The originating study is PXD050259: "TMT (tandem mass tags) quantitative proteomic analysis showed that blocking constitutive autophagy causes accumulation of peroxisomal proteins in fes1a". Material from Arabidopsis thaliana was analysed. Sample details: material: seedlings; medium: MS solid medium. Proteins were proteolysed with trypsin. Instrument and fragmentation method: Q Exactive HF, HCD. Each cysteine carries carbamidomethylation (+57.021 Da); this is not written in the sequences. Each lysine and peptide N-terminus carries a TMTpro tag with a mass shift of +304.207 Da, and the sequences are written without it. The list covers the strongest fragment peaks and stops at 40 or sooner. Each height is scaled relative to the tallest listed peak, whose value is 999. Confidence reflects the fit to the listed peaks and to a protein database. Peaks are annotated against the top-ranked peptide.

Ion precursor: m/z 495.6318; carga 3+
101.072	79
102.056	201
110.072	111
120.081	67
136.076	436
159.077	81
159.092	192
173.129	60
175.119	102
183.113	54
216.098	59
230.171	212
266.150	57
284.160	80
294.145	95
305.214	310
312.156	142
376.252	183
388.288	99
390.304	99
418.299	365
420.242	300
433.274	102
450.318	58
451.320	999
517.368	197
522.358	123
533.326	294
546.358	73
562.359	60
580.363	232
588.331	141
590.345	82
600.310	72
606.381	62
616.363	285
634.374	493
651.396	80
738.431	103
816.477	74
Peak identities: 451.320 (y(1) +K), 580.363 (y(2) +E), 651.396 (y(3) +A), 738.431 (y(4) +S), 420.242 (b(1) +D), 533.326 (b(2) +L), 634.374 (b(3) +T), 616.363 (b(3)-H2O), 816.477 (b(5)-H2O), 606.381 (a(3)), 159.077 (int(SA)), 102.056 (imm. E), 305.214 (cleaved tag)
Possible peptides:
* DLTISAEK (99%)
Modifications: only the fixed ones | Elemental formula: C53[13C]14H115N11[15N]4O21 | Calculated mass: 1483.8743 Da | Error: -0.5 ppm | Cleavages seen: 7 of 7 | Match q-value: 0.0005 | Neutral mass: 1483.874 Da